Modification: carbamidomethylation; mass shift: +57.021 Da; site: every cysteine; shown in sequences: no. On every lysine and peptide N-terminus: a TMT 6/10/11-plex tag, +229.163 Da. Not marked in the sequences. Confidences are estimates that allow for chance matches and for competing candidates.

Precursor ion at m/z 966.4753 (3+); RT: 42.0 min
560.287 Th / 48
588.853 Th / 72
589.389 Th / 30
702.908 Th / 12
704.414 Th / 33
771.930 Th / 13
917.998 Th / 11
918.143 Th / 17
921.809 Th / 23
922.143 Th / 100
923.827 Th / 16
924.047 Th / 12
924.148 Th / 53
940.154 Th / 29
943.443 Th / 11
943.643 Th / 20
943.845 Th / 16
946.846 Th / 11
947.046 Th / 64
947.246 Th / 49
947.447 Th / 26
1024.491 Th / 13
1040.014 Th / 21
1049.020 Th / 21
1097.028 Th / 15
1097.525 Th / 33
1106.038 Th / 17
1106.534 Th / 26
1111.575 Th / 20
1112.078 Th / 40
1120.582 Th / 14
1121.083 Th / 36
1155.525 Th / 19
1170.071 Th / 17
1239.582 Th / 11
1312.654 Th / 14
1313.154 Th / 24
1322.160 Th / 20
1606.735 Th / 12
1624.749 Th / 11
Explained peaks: y(3) 589.389; y(4) 704.414; y(6)(2+) 588.853; y(8)(2+) 702.908; b(3) 560.287; b(7) 1024.491; b(9) 1239.582; y(16)-98(2+) 1120.582; b(16)-98(2+) 1106.038; b(16)-98(2+) M+1 1106.534; y(16)-98(2+) M+1 1121.083
Candidate sequences:
* SNEPHTETNSS[+79.9663]IDKDDVNK (0.65)
* SNEPHTETNS[+79.9663]SIDKDDVNK (0.25)
The doubt is over which residue is modified.
Protein's organism: Plasmodium falciparum | Neutral mass: 2896.404 Da

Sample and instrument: The sample originates from Plasmodium falciparum 3D7. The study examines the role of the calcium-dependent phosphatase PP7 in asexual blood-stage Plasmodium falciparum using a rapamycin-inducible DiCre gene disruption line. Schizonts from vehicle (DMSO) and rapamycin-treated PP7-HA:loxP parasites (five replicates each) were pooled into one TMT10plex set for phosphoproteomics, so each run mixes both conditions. Conditions of this sample: strain: 3D7 DiCre PP7-HA:loxP; material: schizonts (saponin-lysed parasite pellet); medium: RPMI 1640 with Albumax II in human erythrocytes; extract: SMOAC phosphopeptide enrichment, basic reversed-phase fractionation; tmt channels: vehicle (DMSO) vs rapamycin-induced PP7 disruption, 5 each; fraction: fraction 4. Proteins were subjected to digestion with trypsin. Recorded with CID fragmentation (instrument: Orbitrap Eclipse).